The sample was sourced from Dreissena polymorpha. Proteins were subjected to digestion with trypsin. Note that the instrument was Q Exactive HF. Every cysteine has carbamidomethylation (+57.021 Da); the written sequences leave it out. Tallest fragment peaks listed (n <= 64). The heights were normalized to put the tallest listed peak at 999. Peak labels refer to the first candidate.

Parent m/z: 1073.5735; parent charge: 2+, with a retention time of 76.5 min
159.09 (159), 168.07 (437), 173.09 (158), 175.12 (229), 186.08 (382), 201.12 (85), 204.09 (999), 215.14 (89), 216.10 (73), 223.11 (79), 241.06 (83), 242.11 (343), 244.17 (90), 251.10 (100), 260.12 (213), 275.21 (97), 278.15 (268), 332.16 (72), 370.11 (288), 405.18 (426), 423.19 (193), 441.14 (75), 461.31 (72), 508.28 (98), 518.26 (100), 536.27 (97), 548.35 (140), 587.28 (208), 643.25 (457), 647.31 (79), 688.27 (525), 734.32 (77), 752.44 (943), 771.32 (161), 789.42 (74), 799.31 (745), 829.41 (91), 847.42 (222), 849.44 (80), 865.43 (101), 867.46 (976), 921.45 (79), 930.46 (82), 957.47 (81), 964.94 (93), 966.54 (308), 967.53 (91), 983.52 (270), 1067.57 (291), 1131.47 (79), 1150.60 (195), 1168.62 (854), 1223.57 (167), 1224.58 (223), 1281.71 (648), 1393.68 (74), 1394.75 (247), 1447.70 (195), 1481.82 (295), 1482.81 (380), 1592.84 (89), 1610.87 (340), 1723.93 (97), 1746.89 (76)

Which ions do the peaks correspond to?
173.09 b2
201.12 internal-SL
215.14 internal-IT
223.11 internal-SY-CO
242.11 b3-H2O
251.10 internal-SY
260.12 b3
275.21 y2
405.18 b4-H2O
423.19 b4
461.31 y4
508.28 a5
518.26 b5-H2O
536.27 b5
548.35 y5
647.31 b6-H2O
752.44 y7
847.42 b8-H2O
849.44 y8-H2O
865.43 b8
867.46 y8
966.54 y9
1067.57 y10
1150.60 y11-H2O
1168.62 y11
1281.71 y12
1481.82 y14
1592.84 y15-H2O
1610.87 y15
1723.93 y16

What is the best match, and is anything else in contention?
TASYIESLITTVN[Deamidated]GFSSVKK
Confidence: very strong